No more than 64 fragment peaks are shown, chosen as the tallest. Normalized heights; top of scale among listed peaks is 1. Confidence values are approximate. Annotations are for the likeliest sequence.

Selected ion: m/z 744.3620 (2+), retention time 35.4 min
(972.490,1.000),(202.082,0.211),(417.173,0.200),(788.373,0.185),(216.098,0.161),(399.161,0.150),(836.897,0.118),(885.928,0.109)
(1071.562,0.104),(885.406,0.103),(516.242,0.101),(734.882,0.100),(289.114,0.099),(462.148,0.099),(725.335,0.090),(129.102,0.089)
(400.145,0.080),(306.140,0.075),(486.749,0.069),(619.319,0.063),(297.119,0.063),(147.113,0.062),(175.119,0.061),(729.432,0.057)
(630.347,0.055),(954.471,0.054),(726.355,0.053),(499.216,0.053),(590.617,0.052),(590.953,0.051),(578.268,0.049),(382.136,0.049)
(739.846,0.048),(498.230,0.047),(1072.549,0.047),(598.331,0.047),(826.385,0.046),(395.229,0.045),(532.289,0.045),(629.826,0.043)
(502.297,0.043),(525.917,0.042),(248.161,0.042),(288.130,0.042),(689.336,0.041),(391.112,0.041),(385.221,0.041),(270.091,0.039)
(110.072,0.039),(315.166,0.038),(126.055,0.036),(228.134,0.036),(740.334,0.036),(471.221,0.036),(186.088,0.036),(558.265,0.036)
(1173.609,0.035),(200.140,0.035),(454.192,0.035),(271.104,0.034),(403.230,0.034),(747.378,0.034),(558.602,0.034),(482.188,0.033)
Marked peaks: 147.113 (y1); 248.161 (y2); 395.229 (y3); 532.289 (y4); 619.319 (y5); 747.378 (y6); 972.490 (y8); 486.749 (y8++); 1071.562 (y9); 202.082 (b2); 289.114 (b3); 417.173 (b4); 516.242 (b5); 129.102 (y1-H2O); 954.471 (y8-H2O); 271.104 (b3-H2O); 399.161 (b4-H2O); 400.145 (b4-NH3); 498.230 (b5-H2O); 499.216 (b5-NH3); 200.140 (int. QV-CO); 216.098 (int. SQ); 228.134 (int. QV); 315.166 (int. SQV); 578.268 (int. PQQSH); 725.335 (int. PQQSHF); 110.072 (Imm-H)
Sequence: SNSQVPQQSHFTK
Certainty: very likely
Formula: C63H98N20O22; Error: -4.7 ppm; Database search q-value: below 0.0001; Taxon: Homo sapiens; Neutral mass: 1486.709 Da

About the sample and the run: The study's record names Homo sapiens and Mus musculus. Digest: trypsin. Measurements were performed with Q Exactive as the instrument.